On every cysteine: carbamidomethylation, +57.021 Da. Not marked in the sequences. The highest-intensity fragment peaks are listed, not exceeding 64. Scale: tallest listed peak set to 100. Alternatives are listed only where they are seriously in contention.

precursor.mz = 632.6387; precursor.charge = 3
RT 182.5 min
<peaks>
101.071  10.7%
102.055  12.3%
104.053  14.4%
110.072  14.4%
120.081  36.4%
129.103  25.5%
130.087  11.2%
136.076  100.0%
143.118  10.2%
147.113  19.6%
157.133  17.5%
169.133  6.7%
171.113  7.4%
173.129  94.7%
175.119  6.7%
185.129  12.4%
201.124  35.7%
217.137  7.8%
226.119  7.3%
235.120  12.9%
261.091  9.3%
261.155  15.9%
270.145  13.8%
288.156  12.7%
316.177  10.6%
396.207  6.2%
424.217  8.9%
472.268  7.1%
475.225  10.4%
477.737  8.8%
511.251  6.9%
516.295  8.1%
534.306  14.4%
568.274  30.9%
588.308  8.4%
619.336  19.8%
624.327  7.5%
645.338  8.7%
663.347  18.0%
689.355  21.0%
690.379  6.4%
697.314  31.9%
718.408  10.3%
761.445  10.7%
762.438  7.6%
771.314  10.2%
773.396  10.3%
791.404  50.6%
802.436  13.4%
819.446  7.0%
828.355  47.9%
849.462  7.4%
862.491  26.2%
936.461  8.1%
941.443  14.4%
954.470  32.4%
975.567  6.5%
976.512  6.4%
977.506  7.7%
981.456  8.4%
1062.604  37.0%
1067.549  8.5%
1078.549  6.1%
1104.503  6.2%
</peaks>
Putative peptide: HPVSLEQYLMEGSYNK with an M+1 precursor, probability 0.90
Mods: none | Theoretical neutral mass: 1893.8931 Da | Intensity explained: 65% | Measured neutral mass: 1894.894 Da (M+1 peak)
Matched peaks:
101.071  immonium Q
102.055  immonium E
104.053  immonium M
110.072  immonium H
129.103  y1-H2O
130.087  y1-NH3
136.076  immonium Y
147.113  y1
173.129  int SL-CO
201.124  int SL
235.120  b2
261.091  int ME
261.155  y2
316.177  b3-H2O
396.207  b7^2+
424.217  y3
477.737  b8^2+
511.251  y4
516.295  b5-H2O
534.306  b5
568.274  y5
645.338  b6-H2O
663.347  b6
697.314  y6
773.396  b7-H2O
791.404  b7
828.355  y7
936.461  b8-H2O
941.443  y8
954.470  b8
1067.549  b9
1104.503  y9

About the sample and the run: The sample originates from Homo sapiens. Recorded for this sample: material: cell line; strain: A2780CP70. Digestion was done with trypsin. How were the ions fragmented? By HCD.